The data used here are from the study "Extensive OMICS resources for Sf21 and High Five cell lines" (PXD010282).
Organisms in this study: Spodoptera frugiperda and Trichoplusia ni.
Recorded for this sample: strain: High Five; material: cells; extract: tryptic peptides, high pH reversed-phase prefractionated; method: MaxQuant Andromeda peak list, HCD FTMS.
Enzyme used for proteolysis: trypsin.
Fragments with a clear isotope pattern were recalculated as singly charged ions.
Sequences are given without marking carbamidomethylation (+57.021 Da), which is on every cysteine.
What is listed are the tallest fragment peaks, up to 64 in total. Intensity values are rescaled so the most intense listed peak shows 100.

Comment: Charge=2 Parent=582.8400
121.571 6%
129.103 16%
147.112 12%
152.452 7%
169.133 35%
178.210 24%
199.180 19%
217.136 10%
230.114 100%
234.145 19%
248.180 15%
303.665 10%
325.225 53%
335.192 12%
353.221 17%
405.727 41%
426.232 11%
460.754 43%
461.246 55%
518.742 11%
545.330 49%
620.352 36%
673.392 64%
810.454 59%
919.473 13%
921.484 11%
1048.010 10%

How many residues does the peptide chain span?
The peptide has 11 residues.

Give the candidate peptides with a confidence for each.
LLQHGAPITSK
Confidence: 99%

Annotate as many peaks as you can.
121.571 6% unknown
129.103 16% y1-H2O
147.112 12% y1
152.452 7% unknown
169.133 35% unknown
178.210 24% unknown
199.180 19% a2
217.136 10% unknown
230.114 100% unknown
234.145 19% y2
248.180 15% unknown
303.665 10% unknown
325.225 53% unknown
335.192 12% y3
353.221 17% unknown
405.727 41% y8++
426.232 11% unknown
460.754 43% y9-H2O++
461.246 55% y9-NH3++
518.742 11% unknown
545.330 49% y5
620.352 36% b6
673.392 64% y7
810.454 59% y8
919.473 13% unknown
921.484 11% y9-NH3
1048.010 10% unknown

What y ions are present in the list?
y1, y2, y3, y5, y7 and y8.

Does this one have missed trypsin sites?
None present.

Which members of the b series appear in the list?
b6.

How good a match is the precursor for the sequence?
theoretical_mz=582.8404; error=-0.7 ppm.